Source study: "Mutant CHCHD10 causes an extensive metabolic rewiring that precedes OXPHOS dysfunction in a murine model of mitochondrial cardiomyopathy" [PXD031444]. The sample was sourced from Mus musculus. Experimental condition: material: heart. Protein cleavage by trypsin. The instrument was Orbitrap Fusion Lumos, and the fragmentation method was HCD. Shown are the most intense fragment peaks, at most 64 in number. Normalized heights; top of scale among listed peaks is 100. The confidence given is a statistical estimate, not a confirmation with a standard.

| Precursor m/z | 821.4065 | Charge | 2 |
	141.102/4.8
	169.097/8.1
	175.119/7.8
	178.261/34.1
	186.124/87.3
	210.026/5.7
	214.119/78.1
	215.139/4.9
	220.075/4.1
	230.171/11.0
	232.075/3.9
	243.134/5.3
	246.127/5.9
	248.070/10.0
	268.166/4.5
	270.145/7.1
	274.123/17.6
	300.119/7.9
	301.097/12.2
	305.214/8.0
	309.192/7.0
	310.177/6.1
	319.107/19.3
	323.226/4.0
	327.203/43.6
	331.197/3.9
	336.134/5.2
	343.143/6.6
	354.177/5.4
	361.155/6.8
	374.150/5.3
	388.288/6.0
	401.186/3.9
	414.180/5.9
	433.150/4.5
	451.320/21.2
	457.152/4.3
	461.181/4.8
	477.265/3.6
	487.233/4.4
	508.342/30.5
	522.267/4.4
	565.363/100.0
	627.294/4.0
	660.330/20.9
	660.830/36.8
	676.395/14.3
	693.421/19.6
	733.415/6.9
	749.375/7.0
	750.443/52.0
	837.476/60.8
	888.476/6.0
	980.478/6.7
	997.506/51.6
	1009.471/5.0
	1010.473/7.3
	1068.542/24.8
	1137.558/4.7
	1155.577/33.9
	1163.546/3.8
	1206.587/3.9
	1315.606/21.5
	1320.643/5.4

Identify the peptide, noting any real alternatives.
1. NVLC[Carbamidomethyl]SAC[Carbamidomethyl]SGQGGK[TMTpro]: 0.99

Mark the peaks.
565.363 is y_3, 186.124 is a_2, 214.119 is b_2, 837.476 is y_6, 750.443 is y_5, 997.506 is y_7, 327.203 is b_3, 1155.577 is y_9, 508.342 is y_2, 1068.542 is y_8, 1315.606 is y_10, 451.320 is y_1, 693.421 is y_4, 319.107 is int(C[Carbamidomethyl]SA), 274.123 is int(LC[Carbamidomethyl]), 676.395 is y_4-NH3, 301.097 is int(C[Carbamidomethyl]SA-H2O), 248.070 is int(C[Carbamidomethyl]S), 305.214 is cleaved tag, 309.192 is b_3-H2O, 733.415 is y_5-NH3, 361.155 is int(LC[Carbamidomethyl]S), 980.478 is y_7-NH3, 343.143 is int(LC[Carbamidomethyl]S-H2O), 310.177 is b_3-NH3, 246.127 is int(LC[Carbamidomethyl]-CO), 1137.558 is y_9-H2O, 433.150 is int(C[Carbamidomethyl]SGQ), 487.233 is b_4, 220.075 is int(C[Carbamidomethyl]S-CO), 627.294 is b_6-H2O, 232.075 is int(AC[Carbamidomethyl])

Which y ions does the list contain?
y1, y2, y3, y4, y5, y6, y7, y8, y9 and y10.

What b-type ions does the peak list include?
b2, b3 and b4.

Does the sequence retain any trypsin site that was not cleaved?
Zero missed sites.

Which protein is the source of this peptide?
DnaJ homolog subfamily A member 2 (Dnaja2, Q9QYJ0), residues 140 to 152.